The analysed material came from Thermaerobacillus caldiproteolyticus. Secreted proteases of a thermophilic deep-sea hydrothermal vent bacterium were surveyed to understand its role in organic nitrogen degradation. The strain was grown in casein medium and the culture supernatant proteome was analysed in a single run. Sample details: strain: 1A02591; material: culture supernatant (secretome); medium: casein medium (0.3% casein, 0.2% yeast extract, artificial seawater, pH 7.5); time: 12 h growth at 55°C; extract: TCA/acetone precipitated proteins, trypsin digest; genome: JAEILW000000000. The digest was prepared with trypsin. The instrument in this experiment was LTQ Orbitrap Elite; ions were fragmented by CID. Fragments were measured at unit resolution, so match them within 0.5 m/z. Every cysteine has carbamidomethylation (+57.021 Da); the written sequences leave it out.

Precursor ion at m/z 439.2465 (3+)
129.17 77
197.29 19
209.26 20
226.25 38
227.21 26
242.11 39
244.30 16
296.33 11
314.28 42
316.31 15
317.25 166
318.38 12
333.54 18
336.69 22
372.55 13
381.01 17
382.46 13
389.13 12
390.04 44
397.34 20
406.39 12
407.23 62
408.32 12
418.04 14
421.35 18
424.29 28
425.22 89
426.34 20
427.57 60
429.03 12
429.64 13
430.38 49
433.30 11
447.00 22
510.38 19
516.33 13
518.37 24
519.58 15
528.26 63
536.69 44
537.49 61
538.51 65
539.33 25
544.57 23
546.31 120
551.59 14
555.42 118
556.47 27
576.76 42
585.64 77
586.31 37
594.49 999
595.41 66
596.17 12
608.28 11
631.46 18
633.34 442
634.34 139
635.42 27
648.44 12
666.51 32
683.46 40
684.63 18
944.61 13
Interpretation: KPSEIKPEYPK - 0.99
Precursor mass error: -0.5 ppm
Bonds covered: 4 of 10
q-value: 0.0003
Protein: Putative ABC transport system substrate-binding protein (HNR31_001954, A0A7W0BY26)
Taxon: Thermaerobacillus caldiproteolyticus
Peak assignments:
129.17 77 y1-H2O
197.29 19 ?
209.26 20 ?
226.25 38 ?
227.21 26 ?
242.11 39 ?
244.30 16 ?
296.33 11 ?
314.28 42 ?
316.31 15 ?
317.25 166 y5 2+
318.38 12 ?
333.54 18 ?
336.69 22 ?
372.55 13 ?
381.01 17 ?
382.46 13 ?
389.13 12 ?
390.04 44 ?
397.34 20 ?
406.39 12 ?
407.23 62 y3
408.32 12 y3 isotope
418.04 14 ?
421.35 18 ?
424.29 28 b4-H2O
425.22 89 b4-NH3
426.34 20 b4-NH3 isotope
427.57 60 ?
429.03 12 ?
429.64 13 ?
430.38 49 ?
433.30 11 ?
447.00 22 ?
510.38 19 ?
516.33 13 ?
518.37 24 y4-H2O
519.58 15 ?
528.26 63 ?
536.69 44 ?
537.49 61 ?
538.51 65 ?
539.33 25 ?
544.57 23 ?
546.31 120 ?
551.59 14 ?
555.42 118 b5
556.47 27 b5 isotope
576.76 42 ?
585.64 77 ?
586.31 37 ?
594.49 999 y10 2+
595.41 66 ?
596.17 12 ?
608.28 11 ?
631.46 18 ?
633.34 442 y5
634.34 139 y5 isotope
635.42 27 ?
648.44 12 ?
666.51 32 ?
683.46 40 b6
684.63 18 b6 isotope
944.61 13 ?